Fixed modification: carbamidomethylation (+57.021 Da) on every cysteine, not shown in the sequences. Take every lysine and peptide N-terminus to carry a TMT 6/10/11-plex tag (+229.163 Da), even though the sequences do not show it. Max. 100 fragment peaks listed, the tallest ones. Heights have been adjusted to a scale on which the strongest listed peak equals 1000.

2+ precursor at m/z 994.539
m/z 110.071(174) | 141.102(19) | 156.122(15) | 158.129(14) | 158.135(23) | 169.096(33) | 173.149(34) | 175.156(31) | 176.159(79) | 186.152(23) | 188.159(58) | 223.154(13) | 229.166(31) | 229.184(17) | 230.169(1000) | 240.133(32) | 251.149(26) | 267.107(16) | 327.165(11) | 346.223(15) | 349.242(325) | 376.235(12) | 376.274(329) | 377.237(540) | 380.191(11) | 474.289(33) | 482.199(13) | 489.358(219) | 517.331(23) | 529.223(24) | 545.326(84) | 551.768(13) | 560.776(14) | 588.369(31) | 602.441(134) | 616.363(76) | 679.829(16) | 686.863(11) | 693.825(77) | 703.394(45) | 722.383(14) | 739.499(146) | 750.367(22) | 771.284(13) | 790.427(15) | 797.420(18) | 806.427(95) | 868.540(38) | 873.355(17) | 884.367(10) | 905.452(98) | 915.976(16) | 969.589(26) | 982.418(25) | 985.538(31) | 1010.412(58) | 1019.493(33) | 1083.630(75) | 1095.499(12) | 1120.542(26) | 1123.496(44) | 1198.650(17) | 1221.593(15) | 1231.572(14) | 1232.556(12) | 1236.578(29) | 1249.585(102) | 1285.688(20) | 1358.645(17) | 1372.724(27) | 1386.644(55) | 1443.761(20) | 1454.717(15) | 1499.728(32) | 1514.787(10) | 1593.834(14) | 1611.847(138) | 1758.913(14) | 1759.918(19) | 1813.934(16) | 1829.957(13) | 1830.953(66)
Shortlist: {"FPAASSDNTEHLIK": "99%"}
Modifications: only the fixed ones
Calculated monoisotopic mass: 1987.0780 Da
Share of listed intensity explained: 85%
Measured neutral mass: 1987.063 Da
Residues whose order the peaks leave open: none
Annotated peaks:
110.071: imm(H)
141.102: internal-PA-CO
169.096: internal-PA
223.154: internal-HL-CO
230.169: cleaved tag
240.133: internal-PAA
251.149: internal-HL
267.107: internal-EH
327.165: internal-PAAS
349.242: a1
376.274: y1
377.237: b1
380.191: internal-EHL
474.289: b2
482.199: internal-NTEH
489.358: y2
517.331: a3
529.223: internal-PAASSD
545.326: b3
588.369: a4
602.441: y3
616.363: b4
686.863: y10²⁺
693.825: b11²⁺
703.394: b5
722.383: y11²⁺
739.499: y4
750.367: b12²⁺
790.427: b6
797.420: y13-H2O²⁺
806.427: y13²⁺
868.540: y5
905.452: b7
969.589: y6
985.538: precursor-H2O²⁺
1019.493: b8
1083.630: y7
1120.542: b9
1198.650: y8
1221.593: a10
1231.572: b10-H2O
1232.556: b10-NH3
1249.585: b10
1285.688: y9
1358.645: a11
1372.724: y10
1386.644: b11
1443.761: y11
1499.728: b12
1514.787: y12
1593.834: y13-H2O
1611.847: y13

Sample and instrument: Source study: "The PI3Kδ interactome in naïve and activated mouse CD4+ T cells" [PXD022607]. This one is from Mus musculus. The sample: material: CD4+ T cell blasts; extract: streptavidin affinity purification; mixed: p110δ-AviTag vs control pull-down, unstimulated vs TCR-stimulated. The peptides result from digestion with trypsin. Instrument = Q Exactive Plus; fragmentation = HCD.